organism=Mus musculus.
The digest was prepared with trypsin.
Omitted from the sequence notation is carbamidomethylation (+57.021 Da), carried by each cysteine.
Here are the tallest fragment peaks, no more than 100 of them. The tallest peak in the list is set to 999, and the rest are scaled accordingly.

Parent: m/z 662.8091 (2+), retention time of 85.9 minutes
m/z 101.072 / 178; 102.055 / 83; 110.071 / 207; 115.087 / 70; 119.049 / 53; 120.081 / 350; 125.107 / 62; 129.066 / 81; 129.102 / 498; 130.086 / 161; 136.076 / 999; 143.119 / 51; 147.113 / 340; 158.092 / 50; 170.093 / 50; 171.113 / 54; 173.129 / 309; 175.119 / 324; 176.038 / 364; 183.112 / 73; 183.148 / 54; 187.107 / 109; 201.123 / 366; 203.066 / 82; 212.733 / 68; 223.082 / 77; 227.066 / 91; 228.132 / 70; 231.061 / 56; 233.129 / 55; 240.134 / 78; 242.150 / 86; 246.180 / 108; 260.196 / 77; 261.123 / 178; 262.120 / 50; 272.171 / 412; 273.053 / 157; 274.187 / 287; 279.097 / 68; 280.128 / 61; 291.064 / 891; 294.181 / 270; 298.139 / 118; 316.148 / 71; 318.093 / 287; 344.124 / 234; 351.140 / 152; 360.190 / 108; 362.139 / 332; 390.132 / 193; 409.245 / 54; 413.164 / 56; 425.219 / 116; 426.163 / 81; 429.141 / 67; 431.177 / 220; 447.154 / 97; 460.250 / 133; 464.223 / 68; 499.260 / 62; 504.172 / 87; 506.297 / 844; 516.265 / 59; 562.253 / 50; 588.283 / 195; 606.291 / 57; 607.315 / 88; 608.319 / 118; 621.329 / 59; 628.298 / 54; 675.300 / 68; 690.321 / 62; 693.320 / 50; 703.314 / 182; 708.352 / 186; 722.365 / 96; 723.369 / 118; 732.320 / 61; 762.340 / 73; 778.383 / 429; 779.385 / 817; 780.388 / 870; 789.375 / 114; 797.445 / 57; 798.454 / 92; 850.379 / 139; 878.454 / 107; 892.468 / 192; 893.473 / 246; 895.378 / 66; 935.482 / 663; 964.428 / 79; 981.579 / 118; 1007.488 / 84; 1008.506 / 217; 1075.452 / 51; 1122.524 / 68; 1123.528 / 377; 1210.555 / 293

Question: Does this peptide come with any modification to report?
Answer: Yes. Modification(s): formylation on the N-terminus and oxidation on M1.

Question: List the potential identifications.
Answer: [Formyl]-M[Oxidation]DVGGLSDPYVK
Estimated probability: 90%
Also possible: none in contention

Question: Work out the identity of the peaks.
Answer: 129.102 is y1-H2O+, 130.086 is y1-NH3+, 136.076 is imm(Y), 147.113 is y1+, 176.038 is b1+, 227.066 is b2-CH4SO+, 228.132 is internal GGL, 246.180 is y2+, 273.053 is b2-H2O+, 291.064 is b2+, 298.139 is internal LSD-H2O, 316.148 is internal LSD, 360.190 is internal PYV, 362.139 is a3+, 390.132 is b3+, 409.245 is y3+, 429.141 is b4-H2O+, 447.154 is b4+, 504.172 is b5+, 506.297 is y4+, 621.329 is y5+, 708.352 is y6+, 878.454 is y8+, 935.482 is y9+